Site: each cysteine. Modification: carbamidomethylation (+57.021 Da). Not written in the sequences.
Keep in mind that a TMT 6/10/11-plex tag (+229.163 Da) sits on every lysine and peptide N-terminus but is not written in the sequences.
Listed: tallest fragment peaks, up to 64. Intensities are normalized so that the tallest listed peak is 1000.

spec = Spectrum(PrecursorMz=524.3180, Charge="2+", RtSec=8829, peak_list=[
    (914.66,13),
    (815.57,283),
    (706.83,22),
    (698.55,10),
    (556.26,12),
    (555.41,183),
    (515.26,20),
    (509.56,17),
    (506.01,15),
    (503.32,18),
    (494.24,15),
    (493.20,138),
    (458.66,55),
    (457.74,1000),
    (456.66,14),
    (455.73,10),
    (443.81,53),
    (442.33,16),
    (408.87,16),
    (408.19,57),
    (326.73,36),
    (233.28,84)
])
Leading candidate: LVLPYVD
Certainty: 0.98
PTMs: only the fixed ones
Chemical formula: C48[13C]4H83N8[15N]O13
Calculated monoisotopic mass: 1046.6215 Da
Mass error: -0.0 ppm
Explained intensity: 36%
Bond coverage: 4 of 6
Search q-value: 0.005
Protein match: Isocitrate dehydrogenase [NADP] (PAPYR_1538, A0ABQ8USP9)
Position in protein: 32-38
Organism: Paratrimastix pyriformis
Neutral mass: 1046.621 Da
Cleavage: one end was not made by the enzyme
Order taken from the database: L1-V2, P4-Y5
Peak labels:
233.28 → y2+
442.33 → b2+
493.20 → y4+
494.24 → y4+ iso1
555.41 → b3+
556.26 → b3+ iso1
815.57 → b5+
914.66 → b6+

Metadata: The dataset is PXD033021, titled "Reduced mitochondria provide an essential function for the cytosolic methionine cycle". The sample under study is from Paratrimastix pyriformis. The study maps the subcellular proteome of the free-living anaerobic flagellate Paratrimastix pyriformis, which has reduced mitochondria, using LOPIT. Differential centrifugation fractions were TMT-labelled, pooled into one multiplex and split into high-pH reversed-phase fractions, to assign proteins to organelles including those of one-carbon folate metabolism. Recorded for this sample: material: cells; tmt channels: differential centrifugation subcellular fractions (LOPIT). The peptides come from proteins digested with trypsin. Instrument = Orbitrap Fusion; fragmentation = CID. Fragments were measured at unit resolution, so match them within 0.5 m/z.